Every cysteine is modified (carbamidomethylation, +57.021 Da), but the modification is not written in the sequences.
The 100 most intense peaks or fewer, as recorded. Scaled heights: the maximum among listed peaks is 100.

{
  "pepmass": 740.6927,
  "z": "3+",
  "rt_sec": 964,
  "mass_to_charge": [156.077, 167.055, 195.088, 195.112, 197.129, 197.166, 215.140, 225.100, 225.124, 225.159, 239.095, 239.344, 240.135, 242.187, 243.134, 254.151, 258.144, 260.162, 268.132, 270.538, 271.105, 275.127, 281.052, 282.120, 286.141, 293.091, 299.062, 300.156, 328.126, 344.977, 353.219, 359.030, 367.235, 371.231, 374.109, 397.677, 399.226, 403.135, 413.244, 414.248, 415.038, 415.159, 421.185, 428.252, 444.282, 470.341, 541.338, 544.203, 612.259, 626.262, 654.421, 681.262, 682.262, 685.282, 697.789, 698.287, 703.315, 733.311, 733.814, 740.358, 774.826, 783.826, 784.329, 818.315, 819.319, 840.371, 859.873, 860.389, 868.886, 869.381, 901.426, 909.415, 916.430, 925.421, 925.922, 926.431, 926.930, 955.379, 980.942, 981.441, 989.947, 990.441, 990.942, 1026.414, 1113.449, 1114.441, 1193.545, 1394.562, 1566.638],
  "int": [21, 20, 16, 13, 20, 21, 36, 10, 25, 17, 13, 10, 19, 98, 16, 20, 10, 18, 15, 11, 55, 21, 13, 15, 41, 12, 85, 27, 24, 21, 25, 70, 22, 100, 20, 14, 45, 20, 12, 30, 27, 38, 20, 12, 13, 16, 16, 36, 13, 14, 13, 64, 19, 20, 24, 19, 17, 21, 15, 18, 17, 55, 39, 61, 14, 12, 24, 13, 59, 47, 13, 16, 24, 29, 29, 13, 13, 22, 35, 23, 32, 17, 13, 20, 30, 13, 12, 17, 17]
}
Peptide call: LKELGITAGSHSAHHHESGHD, 99%
Molecular formula: C93H142N32O32
Calculated mass: 2219.0468 Da
Mass error: +4.3 ppm
Share of listed intensity explained: 66%
Observed mass: 2219.056 Da
Order not fixed by the main ion series: L1-K2, G9-H11, H20-D21
Peak assignments:
* 271.105 = y2
* 328.126 = y3
* 415.159 = y4
* 544.203 = y5
* 681.262 = y6
* 818.315 = y7
* 955.379 = y8
* 1026.414 = y9
* 1113.449 = y10
* 1394.562 = y13
* 697.789 = y13++
* 733.311 = y14++
* 1566.638 = y15
* 783.826 = y15++
* 840.371 = y16++
* 868.886 = y17++
* 925.421 = y18++
* 989.947 = y19++
* 242.187 = b2
* 371.231 = b3
* 541.338 = b5
* 654.421 = b6
* 774.826 = y15-H2O++
* 859.873 = y17-H2O++
* 916.430 = y18-H2O++
* 980.942 = y19-H2O++
* 225.159 = b2-NH3
* 353.219 = b3-H2O
* 195.088 = int. GH
* 197.129 = int. IT-H2O
* 215.140 = int. IT
* 225.100 = int. SH
* 225.124 = int. EL-H2O
* 240.135 = int. KE-H2O
* 243.134 = int. EL
* 258.144 = int. KE
* 275.127 = int. HH
* 282.120 = int. GSH
* 300.156 = int. ELG
* 413.244 = int. ELGI
* 428.252 = int. KELG
* 682.262 = y6 isotope
* 698.287 = y13++ isotope
* 733.814 = y14++ isotope
* 784.329 = y15++ isotope
* 819.319 = y7 isotope
* 869.381 = y17++ isotope
* 925.922 = y18++ isotope
* 926.431 = y18++ 2nd isotope
* 926.930 = y18++ 3rd isotope
* 981.441 = y19-H2O++ isotope
* 990.441 = y19++ isotope
* 990.942 = y19++ 2nd isotope

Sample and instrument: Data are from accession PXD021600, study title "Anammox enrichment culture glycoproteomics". Organisms in this study: Candidatus Kuenenia stuttgartensis and Candidatus Brocadia sapporoensis. Sample details: material: enrichment culture biomass. Enzyme: trypsin. MS2 spectra: HCD, acquired on Q Exactive.